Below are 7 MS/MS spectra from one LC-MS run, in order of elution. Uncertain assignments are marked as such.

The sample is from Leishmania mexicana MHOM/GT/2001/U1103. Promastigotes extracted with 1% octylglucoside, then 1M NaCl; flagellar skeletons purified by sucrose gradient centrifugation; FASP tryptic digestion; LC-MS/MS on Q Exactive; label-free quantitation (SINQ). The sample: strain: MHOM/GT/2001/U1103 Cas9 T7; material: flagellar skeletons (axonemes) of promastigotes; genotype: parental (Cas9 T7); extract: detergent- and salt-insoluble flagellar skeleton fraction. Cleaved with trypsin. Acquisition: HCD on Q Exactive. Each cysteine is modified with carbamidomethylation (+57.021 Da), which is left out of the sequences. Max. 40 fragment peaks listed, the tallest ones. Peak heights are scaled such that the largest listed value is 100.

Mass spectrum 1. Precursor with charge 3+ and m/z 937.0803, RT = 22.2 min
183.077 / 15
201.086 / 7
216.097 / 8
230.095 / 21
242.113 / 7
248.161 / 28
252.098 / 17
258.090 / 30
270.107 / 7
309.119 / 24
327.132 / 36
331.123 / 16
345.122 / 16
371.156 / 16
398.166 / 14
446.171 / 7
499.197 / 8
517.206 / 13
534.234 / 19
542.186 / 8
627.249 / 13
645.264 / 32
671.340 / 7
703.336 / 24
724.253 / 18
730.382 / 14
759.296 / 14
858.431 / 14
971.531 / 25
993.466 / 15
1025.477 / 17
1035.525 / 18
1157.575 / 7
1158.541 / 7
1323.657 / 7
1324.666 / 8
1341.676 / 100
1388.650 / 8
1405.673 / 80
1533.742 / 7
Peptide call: EASGADNNPCSTAQPSADLQQM[+15.9949]RDTK as its M+1 isotope
Conf.: 0.60
Matched peaks: y2 = 248.161, y8 = 1035.525, y12 = 1405.673, y12^2 = 703.336, y13 = 1533.742, y18^2 = 1025.477, b2 = 201.086, b8 = 759.296, y6-CH4SO = 730.382, y8-CH4SO = 971.531, y12-CH4SO = 1341.676, y12-NH3 = 1388.650, y12-CH4SO^2 = 671.340, y18-CH4SO^2 = 993.466, b2-H2O = 183.077, b3-H2O = 270.107, b4-H2O = 327.132, b5-H2O = 398.166, b7-H2O = 627.249, int. ASG = 216.097, int. SGAD = 331.123, int. PCS = 345.122, int. PSAD = 371.156, int. PCST = 446.171, int. PCSTA = 517.206, int. PCSTAQ = 645.264

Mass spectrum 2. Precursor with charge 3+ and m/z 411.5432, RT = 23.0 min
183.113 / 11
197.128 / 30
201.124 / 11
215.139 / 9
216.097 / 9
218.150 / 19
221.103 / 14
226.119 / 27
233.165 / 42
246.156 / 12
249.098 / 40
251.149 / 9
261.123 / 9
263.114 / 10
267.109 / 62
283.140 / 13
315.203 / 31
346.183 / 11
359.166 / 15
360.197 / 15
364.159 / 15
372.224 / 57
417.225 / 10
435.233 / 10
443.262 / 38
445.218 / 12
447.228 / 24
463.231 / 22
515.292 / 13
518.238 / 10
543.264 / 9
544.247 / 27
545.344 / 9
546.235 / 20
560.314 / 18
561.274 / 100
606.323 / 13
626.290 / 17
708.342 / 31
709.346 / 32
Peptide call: EHPVYYAGPAK as its M+1 isotope
Conf.: 0.99
Matched peaks: y2 = 218.150, y3 = 315.203, y4 = 372.224, y5 = 443.262, y6 = 606.323, b2 = 267.109, b3 = 364.159, b4 = 463.231, b5 = 626.290, b10^2 = 543.264, y2-NH3 = 201.124, b2-H2O = 249.098, b4-H2O = 445.218, a4 = 435.233, int. AGP = 226.119

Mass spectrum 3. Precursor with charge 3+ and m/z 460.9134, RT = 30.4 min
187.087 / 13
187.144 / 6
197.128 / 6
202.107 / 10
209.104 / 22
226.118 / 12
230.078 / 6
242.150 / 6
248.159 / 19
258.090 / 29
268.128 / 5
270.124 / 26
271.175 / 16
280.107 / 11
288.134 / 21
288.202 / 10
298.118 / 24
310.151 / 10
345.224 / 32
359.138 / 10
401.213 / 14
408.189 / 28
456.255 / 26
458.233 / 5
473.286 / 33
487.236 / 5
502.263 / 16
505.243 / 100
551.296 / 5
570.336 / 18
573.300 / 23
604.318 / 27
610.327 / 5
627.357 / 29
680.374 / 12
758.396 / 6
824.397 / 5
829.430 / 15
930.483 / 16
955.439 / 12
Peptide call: AGIAHTAMGPQGLR as its M+1 isotope
Conf.: 0.99
Matched peaks: y2 = 288.202, y3 = 345.224, y4 = 473.286, y5 = 570.336, y6 = 627.357, y7 = 758.396, y8 = 829.430, y9 = 930.483, b3 = 242.150, b6 = 551.296, y2-NH3 = 271.175, y4-NH3 = 456.255, y6-NH3 = 610.327, b7-H2O = 604.318, int. AHT = 310.151

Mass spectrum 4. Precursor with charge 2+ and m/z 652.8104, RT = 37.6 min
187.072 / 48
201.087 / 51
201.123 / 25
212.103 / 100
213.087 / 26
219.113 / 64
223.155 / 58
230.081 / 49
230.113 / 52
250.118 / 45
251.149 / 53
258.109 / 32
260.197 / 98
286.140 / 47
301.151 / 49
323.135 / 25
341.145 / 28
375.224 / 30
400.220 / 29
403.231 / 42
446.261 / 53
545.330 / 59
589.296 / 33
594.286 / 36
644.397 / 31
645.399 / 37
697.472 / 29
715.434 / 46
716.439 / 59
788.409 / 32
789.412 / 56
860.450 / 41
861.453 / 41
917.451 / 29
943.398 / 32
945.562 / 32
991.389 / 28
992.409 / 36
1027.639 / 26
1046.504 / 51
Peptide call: ADAGEASIADLDR as its M+1 isotope
Conf.: 0.99
Matched peaks: y3 = 403.231, y5 = 589.296, y7 = 789.412, y8 = 860.450, b2 = 187.072, b3 = 258.109, a3 = 230.113, y8 iso1 = 861.453

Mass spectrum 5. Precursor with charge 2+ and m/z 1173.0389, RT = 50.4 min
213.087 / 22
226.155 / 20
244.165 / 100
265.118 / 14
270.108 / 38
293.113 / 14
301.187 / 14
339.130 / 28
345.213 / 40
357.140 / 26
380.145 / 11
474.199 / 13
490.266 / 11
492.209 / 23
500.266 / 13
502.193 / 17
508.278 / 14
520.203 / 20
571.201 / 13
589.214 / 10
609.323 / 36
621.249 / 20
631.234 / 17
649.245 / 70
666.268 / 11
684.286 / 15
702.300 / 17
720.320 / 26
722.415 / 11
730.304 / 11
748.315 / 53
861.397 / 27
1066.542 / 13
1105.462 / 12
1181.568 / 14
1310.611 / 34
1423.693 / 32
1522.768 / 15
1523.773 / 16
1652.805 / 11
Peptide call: SSPN[+0.9840]GSYEVIEDENTLTYTPK
Conf.: 0.75
Matched peaks: y2 = 244.165, y3 = 345.213, y4 = 508.278, y5 = 609.323, y6 = 722.415, y9 = 1066.542, y10 = 1181.568, y11 = 1310.611, y12 = 1423.693, y13 = 1522.768, y2-H2O = 226.155, y4-H2O = 490.266, int. PN[+0.9840]G = 270.108, int. SPN[+0.9840]G = 357.140, int. SYE = 380.145, int. PN[+0.9840]GSY = 520.203, int. PN[+0.9840]GSYE = 649.245, y13 iso1 = 1523.773

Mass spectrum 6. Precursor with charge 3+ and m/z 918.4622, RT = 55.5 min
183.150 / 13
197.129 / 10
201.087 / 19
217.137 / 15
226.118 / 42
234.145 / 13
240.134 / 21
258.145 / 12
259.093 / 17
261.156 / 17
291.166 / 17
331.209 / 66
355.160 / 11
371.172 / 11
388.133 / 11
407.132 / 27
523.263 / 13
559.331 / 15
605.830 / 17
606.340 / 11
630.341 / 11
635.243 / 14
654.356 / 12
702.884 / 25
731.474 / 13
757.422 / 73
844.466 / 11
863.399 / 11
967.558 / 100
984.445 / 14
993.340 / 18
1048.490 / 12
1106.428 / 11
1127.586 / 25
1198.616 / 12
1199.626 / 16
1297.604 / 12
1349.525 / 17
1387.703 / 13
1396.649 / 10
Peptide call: EAAPQPAHVVSGSSSFACPLPTLDGVR as its M+3 isotope
Conf.: 0.60
Matched peaks: y3 = 331.209, y7 = 757.422, y9 = 967.558, y10 = 1127.586, y11 = 1198.616, b2 = 201.087, int. AAP = 240.134, int. CPL = 371.172, y11 iso1 = 1199.626

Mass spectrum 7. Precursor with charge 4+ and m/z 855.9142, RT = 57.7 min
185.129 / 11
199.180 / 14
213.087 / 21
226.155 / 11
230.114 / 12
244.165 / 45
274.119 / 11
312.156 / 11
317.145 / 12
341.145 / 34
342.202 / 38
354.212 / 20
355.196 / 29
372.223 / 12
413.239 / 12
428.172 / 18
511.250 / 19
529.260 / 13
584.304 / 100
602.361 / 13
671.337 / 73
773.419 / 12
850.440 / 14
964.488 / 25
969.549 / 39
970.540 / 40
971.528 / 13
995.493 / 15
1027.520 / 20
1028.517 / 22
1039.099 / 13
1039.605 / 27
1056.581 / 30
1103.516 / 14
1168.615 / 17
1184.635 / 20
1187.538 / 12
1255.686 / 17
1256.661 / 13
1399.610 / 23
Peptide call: ESIQALAHNPSSSHLASVSSSDWGIWSPDQPK as its M+2 isotope
Conf.: 0.90
Matched peaks: y2 = 244.165, y3 = 372.223, y5 = 584.304, y6 = 671.337, y9 = 1027.520, b5 = 529.260, b8 = 850.440, b9 = 964.488, b22^2 = 1103.516, y2-H2O = 226.155, y3-H2O = 354.212, y3-NH3 = 355.196, b3-H2O = 312.156, b5-H2O = 511.250, int. AL = 185.129, int. PD = 213.087, int. WS = 274.119, int. PDQ = 341.145, y9 iso1 = 1028.517